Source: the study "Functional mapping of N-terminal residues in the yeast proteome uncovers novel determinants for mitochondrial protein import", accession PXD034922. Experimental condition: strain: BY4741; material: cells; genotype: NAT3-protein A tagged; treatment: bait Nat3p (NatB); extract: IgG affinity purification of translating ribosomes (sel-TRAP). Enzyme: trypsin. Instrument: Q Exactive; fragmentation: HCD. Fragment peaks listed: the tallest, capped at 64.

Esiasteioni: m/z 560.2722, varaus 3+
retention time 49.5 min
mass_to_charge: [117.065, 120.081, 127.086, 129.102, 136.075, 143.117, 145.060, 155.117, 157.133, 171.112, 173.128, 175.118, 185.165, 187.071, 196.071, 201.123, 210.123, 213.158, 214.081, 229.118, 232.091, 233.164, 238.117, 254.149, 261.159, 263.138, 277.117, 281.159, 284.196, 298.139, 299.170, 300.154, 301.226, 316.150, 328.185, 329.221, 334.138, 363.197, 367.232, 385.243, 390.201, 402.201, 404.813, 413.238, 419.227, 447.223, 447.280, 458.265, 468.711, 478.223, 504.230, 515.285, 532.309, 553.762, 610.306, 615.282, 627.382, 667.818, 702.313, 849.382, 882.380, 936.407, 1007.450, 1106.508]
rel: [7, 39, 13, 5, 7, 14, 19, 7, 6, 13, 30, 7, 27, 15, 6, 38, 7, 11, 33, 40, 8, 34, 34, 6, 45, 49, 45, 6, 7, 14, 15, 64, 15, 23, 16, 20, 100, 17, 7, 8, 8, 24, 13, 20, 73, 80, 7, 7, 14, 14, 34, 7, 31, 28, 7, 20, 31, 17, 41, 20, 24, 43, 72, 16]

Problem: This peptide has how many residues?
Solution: Length: 16 residues.

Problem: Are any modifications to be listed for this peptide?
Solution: No modification to report.

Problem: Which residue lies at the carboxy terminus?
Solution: Arginine (R)

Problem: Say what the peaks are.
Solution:
1007.450 y9
936.407 y8
702.313 y6
120.081 Imm-F
504.230 y9(2+)
214.081 b3-H2O
553.762 y10(2+)
316.150 internal SLD
849.382 y7
615.282 y5
145.060 b2
363.197 y3
667.818 y12(2+)
1106.508 y10
328.185 internal DLV
478.223 y4
468.711 y8(2+)
298.139 internal SLD-H2O
232.091 b3
284.196 internal LVA
117.065 a2
610.306 y11(2+)
175.118 y1

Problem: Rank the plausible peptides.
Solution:
* GSSLDLVASFSHDSTR (0.99)

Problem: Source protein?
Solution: U3 small nucleolar RNA-associated protein 9 (UTP9, P38882), residues 2 to 17.